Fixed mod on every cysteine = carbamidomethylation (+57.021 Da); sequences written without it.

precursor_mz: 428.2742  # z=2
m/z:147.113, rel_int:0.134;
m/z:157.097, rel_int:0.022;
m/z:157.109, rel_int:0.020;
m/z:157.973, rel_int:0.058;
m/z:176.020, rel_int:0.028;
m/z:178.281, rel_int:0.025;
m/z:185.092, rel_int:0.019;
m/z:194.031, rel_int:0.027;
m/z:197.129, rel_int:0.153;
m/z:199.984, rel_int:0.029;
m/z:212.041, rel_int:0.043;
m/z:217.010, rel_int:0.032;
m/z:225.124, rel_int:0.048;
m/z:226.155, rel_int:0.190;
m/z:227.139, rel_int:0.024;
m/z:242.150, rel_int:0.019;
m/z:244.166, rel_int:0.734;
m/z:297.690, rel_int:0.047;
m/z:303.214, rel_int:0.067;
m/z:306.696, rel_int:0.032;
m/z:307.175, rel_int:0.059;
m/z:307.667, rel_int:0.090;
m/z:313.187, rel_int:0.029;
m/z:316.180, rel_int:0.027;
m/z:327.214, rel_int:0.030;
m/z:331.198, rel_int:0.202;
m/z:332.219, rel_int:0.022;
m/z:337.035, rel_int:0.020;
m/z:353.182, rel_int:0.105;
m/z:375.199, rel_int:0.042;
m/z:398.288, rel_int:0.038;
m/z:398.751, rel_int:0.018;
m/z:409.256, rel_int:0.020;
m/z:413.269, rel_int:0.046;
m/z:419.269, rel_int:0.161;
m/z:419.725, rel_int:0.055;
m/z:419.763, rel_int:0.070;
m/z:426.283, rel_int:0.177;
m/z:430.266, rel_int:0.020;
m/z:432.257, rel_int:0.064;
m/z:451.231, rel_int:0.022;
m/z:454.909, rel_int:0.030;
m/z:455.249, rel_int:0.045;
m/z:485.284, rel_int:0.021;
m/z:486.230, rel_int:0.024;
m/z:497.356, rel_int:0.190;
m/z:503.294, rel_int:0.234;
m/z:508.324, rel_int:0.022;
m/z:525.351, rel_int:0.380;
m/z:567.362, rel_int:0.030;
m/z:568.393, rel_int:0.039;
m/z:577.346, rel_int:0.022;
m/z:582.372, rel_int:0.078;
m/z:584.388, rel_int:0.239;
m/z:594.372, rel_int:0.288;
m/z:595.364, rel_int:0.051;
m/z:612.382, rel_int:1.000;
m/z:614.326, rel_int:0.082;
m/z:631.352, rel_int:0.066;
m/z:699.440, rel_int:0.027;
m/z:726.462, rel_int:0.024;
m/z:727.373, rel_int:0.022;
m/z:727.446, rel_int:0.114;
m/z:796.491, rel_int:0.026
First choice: RAVVVSPK
Estimated probability: 0.99
Chemical formula: C38H70N12O10 | Bond coverage: 6 of 7 | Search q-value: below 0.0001 | Precursor neutral mass: 854.534 Da | Stretches of unproven order: A2-V3
Peak labels: 612.38 b6, 244.17 y2, 525.35 b5, 594.37 b6-H2O, 584.39 a6, 331.20 y3, 226.16 y2-H2O, 497.36 a5, 426.28 b4, 419.27 p-H2O^2+, 147.11 y1, 419.76 p-NH3^2+, 297.69 b6-H2O^2+, 398.29 a4, 306.70 b6^2+, 327.21 b3, 313.19 y3-H2O, 699.44 y7, 227.14 y2-NH3, 157.10 SP-CO internal, 508.32 b5-NH3, 409.26 b4-NH3, 430.27 y4, 185.09 SP internal

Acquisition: Organisms in this study: Homo sapiens and Mus musculus. Recorded for this sample: genotype: JMJD5 wild type. Digest: trypsin. Data were collected with HCD fragmentation on Orbitrap Fusion Lumos.